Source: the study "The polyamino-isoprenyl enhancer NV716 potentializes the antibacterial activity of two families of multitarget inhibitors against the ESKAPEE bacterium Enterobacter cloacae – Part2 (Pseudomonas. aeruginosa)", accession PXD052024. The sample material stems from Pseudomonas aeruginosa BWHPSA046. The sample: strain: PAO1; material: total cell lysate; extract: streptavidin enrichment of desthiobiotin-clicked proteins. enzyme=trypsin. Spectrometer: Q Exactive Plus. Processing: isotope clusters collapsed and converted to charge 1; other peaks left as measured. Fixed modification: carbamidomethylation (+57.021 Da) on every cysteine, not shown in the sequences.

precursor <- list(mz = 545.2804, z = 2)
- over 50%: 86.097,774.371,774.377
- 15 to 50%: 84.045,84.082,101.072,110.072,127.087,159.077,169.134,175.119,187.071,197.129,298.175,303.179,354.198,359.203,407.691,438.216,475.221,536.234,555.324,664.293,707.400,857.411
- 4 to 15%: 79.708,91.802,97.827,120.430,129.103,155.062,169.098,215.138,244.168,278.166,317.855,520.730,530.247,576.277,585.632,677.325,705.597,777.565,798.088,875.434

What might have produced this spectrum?
LTTPTTGDQR
Reliability: confident, 99%

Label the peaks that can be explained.
| m/z | ion |
|---|---|
| 175.119 | y1 |
| 303.179 | y2 |
| 475.221 | y4 |
| 576.277 | y5 |
| 677.325 | y6 |
| 774.371 | y7 |
| 875.434 | y8 |
| 438.216 | y8++ |
| 215.138 | b2 |
| 857.411 | y8-H2O |
| 197.129 | b2-H2O |
| 298.175 | b3-H2O |
| 159.077 | int. TG |
| 84.045 | immonium Q-NH3 |
| 86.097 | immonium L/I |
| 101.072 | immonium Q |